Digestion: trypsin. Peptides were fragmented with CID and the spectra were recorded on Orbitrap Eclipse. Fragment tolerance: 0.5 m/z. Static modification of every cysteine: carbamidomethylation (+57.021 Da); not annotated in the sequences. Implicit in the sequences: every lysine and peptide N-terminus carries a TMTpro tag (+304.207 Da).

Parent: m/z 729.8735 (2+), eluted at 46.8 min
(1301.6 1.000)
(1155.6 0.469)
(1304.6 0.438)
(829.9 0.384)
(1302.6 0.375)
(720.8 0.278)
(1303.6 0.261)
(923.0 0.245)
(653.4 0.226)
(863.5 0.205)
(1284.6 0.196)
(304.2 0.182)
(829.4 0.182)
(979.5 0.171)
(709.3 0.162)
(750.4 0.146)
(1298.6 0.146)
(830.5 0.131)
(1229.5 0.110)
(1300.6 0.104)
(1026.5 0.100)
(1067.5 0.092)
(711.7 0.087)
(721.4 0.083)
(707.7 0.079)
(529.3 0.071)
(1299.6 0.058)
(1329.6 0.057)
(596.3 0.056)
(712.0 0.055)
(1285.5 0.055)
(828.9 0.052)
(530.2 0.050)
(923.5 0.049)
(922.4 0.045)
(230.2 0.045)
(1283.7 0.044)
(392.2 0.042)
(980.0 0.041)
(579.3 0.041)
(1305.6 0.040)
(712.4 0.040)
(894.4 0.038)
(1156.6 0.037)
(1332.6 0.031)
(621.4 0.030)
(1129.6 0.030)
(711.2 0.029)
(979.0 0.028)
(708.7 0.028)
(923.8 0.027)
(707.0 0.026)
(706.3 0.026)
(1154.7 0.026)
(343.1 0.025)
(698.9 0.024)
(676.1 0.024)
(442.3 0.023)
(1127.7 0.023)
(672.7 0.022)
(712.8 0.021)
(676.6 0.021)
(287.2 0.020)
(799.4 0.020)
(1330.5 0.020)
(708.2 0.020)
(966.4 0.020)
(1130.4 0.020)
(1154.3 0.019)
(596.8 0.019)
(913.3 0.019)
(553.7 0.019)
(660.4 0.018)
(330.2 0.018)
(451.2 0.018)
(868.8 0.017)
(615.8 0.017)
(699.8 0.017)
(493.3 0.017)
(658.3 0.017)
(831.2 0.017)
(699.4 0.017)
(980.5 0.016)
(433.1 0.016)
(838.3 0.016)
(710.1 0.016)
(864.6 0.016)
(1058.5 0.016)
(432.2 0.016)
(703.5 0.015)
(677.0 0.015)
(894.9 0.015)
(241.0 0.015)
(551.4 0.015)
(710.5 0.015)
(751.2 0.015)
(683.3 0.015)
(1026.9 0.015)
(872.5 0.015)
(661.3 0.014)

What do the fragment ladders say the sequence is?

Since the precursor at m/z 729.8735 has charge 2+, its neutral mass is 1457.732 Da.

Take water plus a proton (19.018) as the start and read the y series from the C-terminus:
y2 304.2: +285.2 = a gap that could be E + R, or V + W
y4 596.3: +292.1 = a gap that could be E + Y
y5 709.3: +113.0 = L/I
y(n) 1067.5: +358.2 = a stretch of undetermined residues
From the final y ion to the whole peptide (MH+): 391.2 = S with the terminal +304.21

b fragments, read from the N-terminus, starting with one proton (1.007):
b1 392.2: +391.2 = S with the terminal +304.21
b3 621.4: +229.2 = a gap that could be D + N, or Q + T
b4 750.4: +129.0 = E
b5 863.5: +113.1 = L/I
b6 1026.5: +163.0 = Y
b7 1155.6: +129.1 = E
b8 1284.6: +129.0 = E
Last b ion to MH+ minus water: 156.1 = R

Sequence with mass gaps: S(229.2 Da)ELYEER. Any L could be I.

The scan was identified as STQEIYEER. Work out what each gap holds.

The gap of 229.2 is TQ, calculated 229.106.
Peptide mass: 1457.732 Da (calculated).

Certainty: secure
Annotation: 287.2 (y_2-NH3) | 304.2 (y_2) | 392.2 (b_1) | 579.3 (y_4-NH3) | 596.3 (y_4) | 621.4 (b_3) | 709.3 (y_5) | 720.8 (prec-H2O^2+) | 750.4 (b_4) | 863.5 (b_5) | 864.6 (b_5 isotope) | 1026.5 (b_6) | 1067.5 (y_8) | 1127.7 (a_7) | 1155.6 (b_7) | 1156.6 (b_7 isotope) | 1284.6 (b_8) | 1285.5 (b_8 isotope)